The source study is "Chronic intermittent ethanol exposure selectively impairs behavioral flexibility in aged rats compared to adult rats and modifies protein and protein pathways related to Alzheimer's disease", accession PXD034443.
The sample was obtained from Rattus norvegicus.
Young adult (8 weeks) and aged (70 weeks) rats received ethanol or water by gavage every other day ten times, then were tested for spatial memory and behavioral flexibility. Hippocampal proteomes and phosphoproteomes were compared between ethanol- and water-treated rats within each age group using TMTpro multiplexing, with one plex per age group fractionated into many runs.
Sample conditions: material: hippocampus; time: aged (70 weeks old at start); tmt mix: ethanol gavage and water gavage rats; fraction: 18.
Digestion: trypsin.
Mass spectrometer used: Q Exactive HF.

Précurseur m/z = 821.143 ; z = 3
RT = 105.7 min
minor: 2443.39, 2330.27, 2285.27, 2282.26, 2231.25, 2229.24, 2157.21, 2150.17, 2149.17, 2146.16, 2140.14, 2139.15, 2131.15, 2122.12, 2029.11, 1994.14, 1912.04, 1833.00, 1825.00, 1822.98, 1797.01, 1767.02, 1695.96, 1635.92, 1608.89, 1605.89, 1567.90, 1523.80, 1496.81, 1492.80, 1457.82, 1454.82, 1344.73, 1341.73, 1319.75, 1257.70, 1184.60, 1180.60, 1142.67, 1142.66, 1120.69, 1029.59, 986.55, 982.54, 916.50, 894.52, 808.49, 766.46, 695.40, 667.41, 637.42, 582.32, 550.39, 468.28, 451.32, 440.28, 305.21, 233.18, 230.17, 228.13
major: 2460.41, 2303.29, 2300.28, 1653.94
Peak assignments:
305.21,whole tag
440.28,a1
451.32,y1
468.28,b1
550.39,y2
582.32,b2
637.42,y3
667.41,a3
695.40,b3
766.46,y4
808.49,b4
894.52,y5
1120.69,y7
1257.70,y8
1341.73,b9
1344.73,y9
1454.82,b10
1457.82,y10
1567.90,b11
1635.92,y12-H2O
1653.94,y12
1695.96,b12
1767.02,y13
1797.01,a13
1825.00,b13
1912.04,b14
1994.14,y15
Assignment: [TMTpro]-YNIIPVLSDILQESVK[TMTpro] with a sodium ion in place of a proton (+21.982 Da) (unlocalised)
How sure: highly likely, 90%
Could also be: none close
Source protein: V-type proton ATPase subunit H (Atp6v1h, A0A8I5ZWI2)
Position in protein: 263-278
Taxon: Rattus norvegicus
Neutral mass: 2460.407 Da